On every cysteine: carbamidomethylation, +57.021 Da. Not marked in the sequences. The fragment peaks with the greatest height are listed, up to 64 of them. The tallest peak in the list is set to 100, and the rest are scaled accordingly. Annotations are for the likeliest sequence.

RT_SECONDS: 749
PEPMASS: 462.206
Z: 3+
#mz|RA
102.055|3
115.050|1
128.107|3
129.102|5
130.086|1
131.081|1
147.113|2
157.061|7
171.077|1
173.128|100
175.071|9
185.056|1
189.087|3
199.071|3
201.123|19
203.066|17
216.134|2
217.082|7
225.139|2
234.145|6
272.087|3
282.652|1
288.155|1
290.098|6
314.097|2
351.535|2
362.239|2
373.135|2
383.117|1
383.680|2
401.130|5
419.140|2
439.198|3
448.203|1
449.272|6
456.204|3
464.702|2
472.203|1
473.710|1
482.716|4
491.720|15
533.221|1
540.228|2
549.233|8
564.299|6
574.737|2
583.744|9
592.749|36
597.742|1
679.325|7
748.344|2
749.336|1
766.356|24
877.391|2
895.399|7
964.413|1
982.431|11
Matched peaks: 147.113 y(1), 234.145 y(2), 362.239 y(3), 449.272 y(4), 225.139 y(4)^2+, 564.299 y(5), 282.652 y(5)^2+, 679.325 y(6), 766.356 y(7), 383.680 y(7)^2+, 895.399 y(8), 448.203 y(8)^2+, 982.431 y(9), 491.720 y(9)^2+, 549.233 y(10)^2+, 592.749 y(11)^2+, 201.123 b(2), 288.155 b(3), 129.102 y(1)-H2O, 130.086 y(1)-NH3, 216.134 y(2)-H2O, 748.344 y(7)-H2O, 749.336 y(7)-NH3, 877.391 y(8)-H2O, 439.198 y(8)-H2O^2+, 964.413 y(9)-H2O, 482.716 y(9)-H2O^2+, 540.228 y(10)-H2O^2+, 583.744 y(11)-H2O^2+, 472.203 b(5)-H2O, 173.128 a(2), 456.204 prec-H2O^3+, 175.071 int. SD-CO, 185.056 int. SD-H2O, 189.087 int. SE-CO, 199.071 int. SE-H2O, 203.066 int. SD, 217.082 int. SE, 272.087 int. SDS-H2O, 290.098 int. SDS, 419.140 int. SDSE, 102.055 imm E
Shortlist:
1. SLSDSESDDSKSK, 99%
PTMs: none
Matched intensity: 91%
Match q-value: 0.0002
From protein: Chromobox protein homolog 3 (CBX3, Q13185)
Organism: Homo sapiens
Neutral mass: 1383.596 Da

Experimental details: The biological material was derived from Homo sapiens. The sample: strain: HEK293T; material: cells; genotype: FLAG-KAP1 overexpression. The proteins had been digested by trypsin. The mass spectrometer used was Q Exactive, with HCD as the fragmentation method.